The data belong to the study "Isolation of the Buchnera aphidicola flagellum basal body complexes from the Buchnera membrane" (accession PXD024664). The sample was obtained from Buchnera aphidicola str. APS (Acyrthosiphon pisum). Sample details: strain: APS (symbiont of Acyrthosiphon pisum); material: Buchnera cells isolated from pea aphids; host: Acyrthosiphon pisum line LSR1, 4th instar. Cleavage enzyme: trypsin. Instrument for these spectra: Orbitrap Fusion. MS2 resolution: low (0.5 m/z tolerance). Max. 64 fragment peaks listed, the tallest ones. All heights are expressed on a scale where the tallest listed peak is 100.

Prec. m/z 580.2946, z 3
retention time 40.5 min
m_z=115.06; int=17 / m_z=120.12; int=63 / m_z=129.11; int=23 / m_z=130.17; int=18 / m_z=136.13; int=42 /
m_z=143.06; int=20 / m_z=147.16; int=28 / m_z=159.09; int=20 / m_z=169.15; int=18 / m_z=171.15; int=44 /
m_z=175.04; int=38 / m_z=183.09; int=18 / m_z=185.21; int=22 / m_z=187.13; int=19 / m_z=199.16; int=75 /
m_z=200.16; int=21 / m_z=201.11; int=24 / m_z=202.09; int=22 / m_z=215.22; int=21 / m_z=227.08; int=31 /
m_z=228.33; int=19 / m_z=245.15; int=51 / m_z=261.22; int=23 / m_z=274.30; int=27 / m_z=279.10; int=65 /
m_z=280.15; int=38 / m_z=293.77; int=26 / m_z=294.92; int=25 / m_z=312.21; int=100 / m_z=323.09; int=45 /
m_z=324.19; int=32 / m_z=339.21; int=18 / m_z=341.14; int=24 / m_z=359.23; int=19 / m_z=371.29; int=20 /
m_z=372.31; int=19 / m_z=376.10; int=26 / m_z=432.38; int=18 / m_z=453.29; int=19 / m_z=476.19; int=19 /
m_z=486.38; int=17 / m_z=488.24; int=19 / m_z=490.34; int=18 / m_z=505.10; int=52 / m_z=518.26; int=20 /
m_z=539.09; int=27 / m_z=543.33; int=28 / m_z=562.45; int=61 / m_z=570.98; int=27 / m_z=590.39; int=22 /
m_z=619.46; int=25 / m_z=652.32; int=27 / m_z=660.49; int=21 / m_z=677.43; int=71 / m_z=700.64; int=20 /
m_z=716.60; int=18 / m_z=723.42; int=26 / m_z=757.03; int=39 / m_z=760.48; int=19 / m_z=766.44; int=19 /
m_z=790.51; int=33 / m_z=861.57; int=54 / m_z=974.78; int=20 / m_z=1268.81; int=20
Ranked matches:
- ILPM[Oxidation]MYLALSYDHR [55%]
- ILPMM[Oxidation]YLALSYDHR [40%]
These differ only in where the modification sits.
Peak identities for the leading candidate: imm(Y) at 136.13 | y_1 at 175.04 | a_2 at 199.16 | b_2 at 227.08 | y_2 at 312.21 | y_5²⁺ at 339.21 | b_4-H2O at 453.29 | y_8²⁺ at 488.24 | y_12³⁺ at 505.10 | y_4 at 590.39 | y_5 at 677.43 | y_12²⁺ at 757.03 | y_6 at 790.51 | y_7 at 861.57 | y_10 at 1268.81